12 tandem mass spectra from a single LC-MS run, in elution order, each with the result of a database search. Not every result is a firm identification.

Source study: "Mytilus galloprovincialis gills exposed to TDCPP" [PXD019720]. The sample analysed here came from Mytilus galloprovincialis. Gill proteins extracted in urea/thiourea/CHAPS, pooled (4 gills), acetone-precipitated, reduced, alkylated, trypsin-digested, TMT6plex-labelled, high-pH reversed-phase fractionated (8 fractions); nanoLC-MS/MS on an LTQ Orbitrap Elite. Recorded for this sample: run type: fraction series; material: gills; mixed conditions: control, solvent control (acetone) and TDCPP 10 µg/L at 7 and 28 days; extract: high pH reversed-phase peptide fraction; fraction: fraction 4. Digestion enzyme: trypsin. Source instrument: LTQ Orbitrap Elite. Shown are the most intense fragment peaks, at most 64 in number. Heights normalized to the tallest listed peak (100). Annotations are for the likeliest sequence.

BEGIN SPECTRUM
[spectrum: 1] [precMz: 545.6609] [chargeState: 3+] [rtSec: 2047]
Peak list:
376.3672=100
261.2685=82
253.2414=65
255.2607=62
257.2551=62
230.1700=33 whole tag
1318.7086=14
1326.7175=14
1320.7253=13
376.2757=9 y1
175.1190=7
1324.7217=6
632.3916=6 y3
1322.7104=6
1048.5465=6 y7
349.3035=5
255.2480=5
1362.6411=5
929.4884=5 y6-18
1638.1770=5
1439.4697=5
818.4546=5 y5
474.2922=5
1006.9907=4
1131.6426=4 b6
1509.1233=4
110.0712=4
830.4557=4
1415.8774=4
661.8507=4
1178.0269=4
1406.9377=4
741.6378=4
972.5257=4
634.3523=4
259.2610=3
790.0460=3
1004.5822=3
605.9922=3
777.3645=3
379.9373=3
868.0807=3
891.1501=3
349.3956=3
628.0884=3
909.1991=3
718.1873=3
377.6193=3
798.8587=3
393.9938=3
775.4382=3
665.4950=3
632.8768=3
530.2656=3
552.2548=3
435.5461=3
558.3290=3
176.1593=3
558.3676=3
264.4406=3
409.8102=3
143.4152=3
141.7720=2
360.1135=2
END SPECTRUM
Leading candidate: [TMT6plex]-K[TMT6plex]TEGEQQK[TMT6plex] [0.75]

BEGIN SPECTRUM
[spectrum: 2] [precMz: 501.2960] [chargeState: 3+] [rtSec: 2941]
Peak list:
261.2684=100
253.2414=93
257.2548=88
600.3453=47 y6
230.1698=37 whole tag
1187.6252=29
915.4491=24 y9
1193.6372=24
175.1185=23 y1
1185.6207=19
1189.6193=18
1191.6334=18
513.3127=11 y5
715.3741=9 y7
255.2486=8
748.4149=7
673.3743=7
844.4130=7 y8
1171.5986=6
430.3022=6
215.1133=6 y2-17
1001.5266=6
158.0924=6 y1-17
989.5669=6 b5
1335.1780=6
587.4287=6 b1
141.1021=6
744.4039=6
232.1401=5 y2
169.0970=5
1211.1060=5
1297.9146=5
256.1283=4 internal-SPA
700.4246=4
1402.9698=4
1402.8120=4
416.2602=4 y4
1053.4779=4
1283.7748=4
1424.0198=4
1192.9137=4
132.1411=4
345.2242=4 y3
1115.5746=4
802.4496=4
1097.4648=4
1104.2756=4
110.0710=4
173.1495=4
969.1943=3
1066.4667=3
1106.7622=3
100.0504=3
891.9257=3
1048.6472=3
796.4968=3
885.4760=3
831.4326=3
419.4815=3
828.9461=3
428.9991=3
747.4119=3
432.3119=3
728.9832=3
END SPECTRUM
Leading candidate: [TMT6plex]-K[TMT6plex]AEDSPAIGR [0.99]
Bond coverage: 9 of 9; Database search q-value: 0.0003

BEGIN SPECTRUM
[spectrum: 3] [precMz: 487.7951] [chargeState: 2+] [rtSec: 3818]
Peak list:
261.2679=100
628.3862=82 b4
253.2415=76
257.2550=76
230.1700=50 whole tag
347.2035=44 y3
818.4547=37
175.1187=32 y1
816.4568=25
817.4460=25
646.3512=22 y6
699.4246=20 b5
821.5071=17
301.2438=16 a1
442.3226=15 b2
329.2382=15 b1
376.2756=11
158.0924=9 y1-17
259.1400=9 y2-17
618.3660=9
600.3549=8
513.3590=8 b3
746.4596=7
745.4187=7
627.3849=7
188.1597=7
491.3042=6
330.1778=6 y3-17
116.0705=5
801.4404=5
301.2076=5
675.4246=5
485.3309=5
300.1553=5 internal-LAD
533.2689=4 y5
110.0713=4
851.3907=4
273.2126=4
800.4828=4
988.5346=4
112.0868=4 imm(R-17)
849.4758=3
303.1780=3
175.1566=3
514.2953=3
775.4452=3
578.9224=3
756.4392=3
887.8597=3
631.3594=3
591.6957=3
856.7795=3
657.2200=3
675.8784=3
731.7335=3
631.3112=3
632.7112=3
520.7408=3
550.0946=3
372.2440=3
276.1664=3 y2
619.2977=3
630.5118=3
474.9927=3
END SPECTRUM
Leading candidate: [TMT6plex]-VLADATR [0.85]
Bond coverage: 6 of 6; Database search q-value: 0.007

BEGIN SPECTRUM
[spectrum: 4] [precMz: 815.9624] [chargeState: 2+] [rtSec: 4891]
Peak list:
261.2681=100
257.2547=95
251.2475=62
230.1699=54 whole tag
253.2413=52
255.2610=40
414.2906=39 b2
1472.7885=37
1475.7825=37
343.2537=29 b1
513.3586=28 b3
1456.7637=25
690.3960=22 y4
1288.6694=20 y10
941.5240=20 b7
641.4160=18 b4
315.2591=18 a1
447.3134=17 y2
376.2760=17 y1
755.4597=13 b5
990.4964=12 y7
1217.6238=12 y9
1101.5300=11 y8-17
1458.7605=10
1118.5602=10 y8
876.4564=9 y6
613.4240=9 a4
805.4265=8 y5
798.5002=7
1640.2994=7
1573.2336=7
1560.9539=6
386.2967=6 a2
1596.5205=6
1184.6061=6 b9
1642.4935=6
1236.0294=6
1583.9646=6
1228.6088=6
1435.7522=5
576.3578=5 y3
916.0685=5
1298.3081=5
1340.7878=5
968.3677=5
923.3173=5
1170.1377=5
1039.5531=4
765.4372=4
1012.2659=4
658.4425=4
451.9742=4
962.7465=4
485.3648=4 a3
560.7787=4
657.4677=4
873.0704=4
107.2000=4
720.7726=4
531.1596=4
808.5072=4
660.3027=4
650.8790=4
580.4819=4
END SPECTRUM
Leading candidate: [TMT6plex]-LAVQNADNEAK[TMT6plex] [0.99]
Bond coverage: 10 of 10; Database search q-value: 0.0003

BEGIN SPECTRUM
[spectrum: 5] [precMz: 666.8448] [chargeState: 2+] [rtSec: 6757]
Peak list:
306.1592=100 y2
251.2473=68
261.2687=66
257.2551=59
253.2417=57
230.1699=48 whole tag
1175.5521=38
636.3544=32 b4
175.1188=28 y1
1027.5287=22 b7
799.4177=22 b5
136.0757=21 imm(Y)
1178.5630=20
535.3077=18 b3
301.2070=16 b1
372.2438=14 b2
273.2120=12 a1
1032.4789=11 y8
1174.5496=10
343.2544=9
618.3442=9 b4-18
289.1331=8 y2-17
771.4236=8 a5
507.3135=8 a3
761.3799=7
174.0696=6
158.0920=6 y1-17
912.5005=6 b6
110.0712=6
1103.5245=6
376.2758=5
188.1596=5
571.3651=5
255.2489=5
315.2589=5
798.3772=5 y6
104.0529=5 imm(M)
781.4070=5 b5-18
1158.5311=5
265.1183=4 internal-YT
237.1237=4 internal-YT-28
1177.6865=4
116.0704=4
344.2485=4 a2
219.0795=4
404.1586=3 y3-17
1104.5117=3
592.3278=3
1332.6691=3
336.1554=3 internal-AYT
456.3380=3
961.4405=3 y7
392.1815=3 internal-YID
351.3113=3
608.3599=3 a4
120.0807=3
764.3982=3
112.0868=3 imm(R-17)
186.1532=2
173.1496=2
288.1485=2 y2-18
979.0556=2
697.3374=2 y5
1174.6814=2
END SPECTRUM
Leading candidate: [TMT6plex]-AAYTYIDMR [0.99]
Bond coverage: 8 of 8; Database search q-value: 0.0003

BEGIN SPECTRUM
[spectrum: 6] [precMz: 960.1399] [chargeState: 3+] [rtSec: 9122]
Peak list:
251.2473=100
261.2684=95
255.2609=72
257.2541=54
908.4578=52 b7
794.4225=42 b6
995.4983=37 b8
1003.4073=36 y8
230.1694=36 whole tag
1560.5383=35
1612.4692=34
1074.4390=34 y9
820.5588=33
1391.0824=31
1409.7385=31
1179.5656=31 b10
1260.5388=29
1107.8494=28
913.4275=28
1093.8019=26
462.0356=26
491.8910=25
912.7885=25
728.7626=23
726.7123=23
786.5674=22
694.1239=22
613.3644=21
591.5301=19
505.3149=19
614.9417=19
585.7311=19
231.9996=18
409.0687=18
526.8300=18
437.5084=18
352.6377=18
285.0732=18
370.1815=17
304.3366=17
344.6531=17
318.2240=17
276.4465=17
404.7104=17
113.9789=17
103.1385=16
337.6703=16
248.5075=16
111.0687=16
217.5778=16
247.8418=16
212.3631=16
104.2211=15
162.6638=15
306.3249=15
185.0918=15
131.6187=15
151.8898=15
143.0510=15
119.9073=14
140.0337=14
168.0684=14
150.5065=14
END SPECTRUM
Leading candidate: [TMT6plex]-YSGGTVNSPSLVISNVANSDEGYYR [0.85]
Bond coverage: 6 of 24; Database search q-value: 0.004

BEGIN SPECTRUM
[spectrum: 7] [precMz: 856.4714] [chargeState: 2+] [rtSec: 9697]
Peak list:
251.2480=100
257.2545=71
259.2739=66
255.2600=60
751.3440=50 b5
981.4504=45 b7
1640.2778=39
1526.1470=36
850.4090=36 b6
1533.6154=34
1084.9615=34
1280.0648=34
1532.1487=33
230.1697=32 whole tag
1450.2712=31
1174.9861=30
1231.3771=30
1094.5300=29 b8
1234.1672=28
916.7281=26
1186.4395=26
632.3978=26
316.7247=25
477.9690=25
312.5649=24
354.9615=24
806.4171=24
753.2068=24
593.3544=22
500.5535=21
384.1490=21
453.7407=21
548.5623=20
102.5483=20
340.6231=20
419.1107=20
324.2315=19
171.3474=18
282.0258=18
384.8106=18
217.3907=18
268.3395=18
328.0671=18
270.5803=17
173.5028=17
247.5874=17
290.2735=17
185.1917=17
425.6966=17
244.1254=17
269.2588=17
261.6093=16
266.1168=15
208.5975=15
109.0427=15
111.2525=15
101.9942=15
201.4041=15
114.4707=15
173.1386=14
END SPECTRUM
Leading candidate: [TMT6plex]-SFGDDVMLIEK[TMT6plex] [0.30]

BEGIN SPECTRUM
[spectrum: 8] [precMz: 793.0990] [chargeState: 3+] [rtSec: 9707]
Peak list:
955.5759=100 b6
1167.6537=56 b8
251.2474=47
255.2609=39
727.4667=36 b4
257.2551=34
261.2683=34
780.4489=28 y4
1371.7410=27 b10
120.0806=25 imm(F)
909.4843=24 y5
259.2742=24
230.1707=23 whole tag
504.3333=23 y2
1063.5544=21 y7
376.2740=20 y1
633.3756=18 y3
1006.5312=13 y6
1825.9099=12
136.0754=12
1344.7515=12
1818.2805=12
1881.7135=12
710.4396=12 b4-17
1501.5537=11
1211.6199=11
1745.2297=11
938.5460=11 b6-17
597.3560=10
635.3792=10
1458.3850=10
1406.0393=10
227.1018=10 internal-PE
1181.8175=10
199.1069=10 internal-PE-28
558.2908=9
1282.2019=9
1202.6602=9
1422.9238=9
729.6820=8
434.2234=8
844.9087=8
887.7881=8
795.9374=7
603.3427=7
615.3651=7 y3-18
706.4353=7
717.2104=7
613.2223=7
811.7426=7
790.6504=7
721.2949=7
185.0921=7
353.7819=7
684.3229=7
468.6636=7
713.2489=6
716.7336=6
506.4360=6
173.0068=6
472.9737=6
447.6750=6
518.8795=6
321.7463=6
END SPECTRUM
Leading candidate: [TMT6plex]-RIIDLDPDFGPEFEQK[TMT6plex] [0.99]
Bond coverage: 10 of 15; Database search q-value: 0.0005

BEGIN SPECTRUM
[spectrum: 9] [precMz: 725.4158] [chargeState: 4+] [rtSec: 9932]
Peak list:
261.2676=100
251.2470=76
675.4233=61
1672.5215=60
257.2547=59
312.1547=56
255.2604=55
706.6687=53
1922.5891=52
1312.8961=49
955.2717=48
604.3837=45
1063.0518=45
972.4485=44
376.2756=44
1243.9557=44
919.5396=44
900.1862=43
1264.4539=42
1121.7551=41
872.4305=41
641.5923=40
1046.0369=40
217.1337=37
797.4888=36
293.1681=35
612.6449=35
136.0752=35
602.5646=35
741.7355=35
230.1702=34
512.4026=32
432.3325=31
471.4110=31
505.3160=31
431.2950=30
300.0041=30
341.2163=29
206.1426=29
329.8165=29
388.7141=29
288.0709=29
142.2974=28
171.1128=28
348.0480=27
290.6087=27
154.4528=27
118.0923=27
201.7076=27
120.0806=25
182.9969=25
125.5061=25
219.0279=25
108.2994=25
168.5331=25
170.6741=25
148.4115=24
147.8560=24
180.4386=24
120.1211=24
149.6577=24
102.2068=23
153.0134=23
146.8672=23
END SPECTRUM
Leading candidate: no peptide assigned

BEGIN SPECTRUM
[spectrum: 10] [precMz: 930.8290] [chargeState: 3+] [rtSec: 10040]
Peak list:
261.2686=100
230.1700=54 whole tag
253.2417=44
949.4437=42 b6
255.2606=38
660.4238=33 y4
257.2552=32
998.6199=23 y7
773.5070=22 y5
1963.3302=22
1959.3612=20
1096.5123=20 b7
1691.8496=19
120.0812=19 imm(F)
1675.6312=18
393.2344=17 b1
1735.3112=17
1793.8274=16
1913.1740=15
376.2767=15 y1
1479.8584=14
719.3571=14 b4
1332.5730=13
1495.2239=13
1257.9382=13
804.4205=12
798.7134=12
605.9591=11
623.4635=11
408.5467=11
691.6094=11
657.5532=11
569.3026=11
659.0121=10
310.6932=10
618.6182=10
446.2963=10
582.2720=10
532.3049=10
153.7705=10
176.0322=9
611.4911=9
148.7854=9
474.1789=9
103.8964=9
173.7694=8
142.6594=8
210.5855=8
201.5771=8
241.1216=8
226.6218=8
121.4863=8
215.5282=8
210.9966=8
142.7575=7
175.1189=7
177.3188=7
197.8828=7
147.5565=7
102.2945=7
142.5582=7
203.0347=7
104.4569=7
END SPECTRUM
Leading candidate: [TMT6plex]-YPNDTEFPVDTGINPQLANVK[TMT6plex] [0.90]
Bond coverage: 8 of 20; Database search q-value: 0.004

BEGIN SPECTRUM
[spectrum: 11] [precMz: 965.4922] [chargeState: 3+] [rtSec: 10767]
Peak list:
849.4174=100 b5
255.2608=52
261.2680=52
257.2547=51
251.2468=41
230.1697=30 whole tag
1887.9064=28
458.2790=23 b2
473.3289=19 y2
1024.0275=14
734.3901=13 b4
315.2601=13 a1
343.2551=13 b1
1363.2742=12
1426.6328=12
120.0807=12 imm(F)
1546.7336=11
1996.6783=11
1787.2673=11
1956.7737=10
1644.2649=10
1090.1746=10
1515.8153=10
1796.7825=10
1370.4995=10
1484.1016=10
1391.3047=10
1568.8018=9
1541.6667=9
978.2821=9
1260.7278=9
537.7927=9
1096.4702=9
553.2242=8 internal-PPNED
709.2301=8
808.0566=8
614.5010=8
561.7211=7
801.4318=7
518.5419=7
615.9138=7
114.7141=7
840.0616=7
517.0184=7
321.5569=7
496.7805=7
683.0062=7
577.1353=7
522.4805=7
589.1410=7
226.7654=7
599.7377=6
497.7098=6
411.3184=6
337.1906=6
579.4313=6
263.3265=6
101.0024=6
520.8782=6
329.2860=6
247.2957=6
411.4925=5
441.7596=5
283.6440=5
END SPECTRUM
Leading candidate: [TMT6plex]-IDFEDPPNEDLEVDRFNFPK[TMT6plex] [0.80]

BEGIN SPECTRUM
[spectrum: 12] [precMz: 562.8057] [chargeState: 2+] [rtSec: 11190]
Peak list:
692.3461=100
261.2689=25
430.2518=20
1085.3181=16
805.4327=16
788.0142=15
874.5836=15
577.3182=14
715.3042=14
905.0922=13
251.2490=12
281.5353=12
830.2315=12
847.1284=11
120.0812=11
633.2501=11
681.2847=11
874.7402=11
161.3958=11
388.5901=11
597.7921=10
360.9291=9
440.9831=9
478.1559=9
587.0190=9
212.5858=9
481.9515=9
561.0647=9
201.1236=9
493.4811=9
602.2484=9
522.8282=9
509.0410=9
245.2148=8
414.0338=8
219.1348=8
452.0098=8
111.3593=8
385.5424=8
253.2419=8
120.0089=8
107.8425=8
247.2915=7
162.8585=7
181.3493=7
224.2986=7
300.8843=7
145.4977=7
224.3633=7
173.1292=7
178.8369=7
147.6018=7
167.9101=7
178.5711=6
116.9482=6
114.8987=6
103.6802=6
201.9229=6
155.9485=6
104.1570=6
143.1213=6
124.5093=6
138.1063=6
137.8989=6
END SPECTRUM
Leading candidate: not identified